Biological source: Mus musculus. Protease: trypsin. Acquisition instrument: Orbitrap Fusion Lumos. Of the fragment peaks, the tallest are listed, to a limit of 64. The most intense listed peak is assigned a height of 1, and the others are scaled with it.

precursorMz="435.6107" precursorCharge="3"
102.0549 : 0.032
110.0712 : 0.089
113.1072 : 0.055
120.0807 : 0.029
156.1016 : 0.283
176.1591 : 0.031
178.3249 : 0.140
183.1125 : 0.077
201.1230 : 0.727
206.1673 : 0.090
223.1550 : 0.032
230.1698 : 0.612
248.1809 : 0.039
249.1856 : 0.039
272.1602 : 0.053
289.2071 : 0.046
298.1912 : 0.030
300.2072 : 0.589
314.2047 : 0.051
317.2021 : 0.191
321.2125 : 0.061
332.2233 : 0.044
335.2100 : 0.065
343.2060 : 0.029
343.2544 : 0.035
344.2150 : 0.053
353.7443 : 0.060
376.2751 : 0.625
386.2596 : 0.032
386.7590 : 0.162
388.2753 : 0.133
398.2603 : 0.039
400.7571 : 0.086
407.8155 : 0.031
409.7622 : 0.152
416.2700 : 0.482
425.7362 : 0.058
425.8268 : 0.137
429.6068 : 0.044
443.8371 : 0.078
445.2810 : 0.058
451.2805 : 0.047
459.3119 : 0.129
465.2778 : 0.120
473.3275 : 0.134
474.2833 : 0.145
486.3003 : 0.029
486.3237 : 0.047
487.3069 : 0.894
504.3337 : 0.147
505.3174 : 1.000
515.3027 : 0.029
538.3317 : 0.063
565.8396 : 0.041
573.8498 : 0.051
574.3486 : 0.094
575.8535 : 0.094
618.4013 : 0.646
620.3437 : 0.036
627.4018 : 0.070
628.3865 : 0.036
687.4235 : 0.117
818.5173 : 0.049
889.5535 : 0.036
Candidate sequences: {"(tmt)-SVAK(lac)LEK(tmt)": "fair"}
Observed mass: 1303.810 Da
Peaks accounted for:
  102.0549 imm(E)
  230.1698 cleaved tag
  272.1602 int. AK(lac)
  289.2071 a1
  314.2047 int. K(lac)L
  317.2021 b1
  335.2100 b4-H2O²⁺
  344.2150 b4²⁺
  376.2751 y1
  388.2753 a2
  398.2603 b2-H2O
  400.7571 b5²⁺
  409.7622 y4²⁺
  416.2700 b2
  429.6068 precursor-H2O³⁺
  445.2810 y5²⁺
  459.3119 a3
  465.2778 b6²⁺
  486.3003 y6-NH3²⁺
  487.3069 b3
  505.3174 y2
  618.4013 y3
  687.4235 b4
  818.5173 y4
  889.5535 y5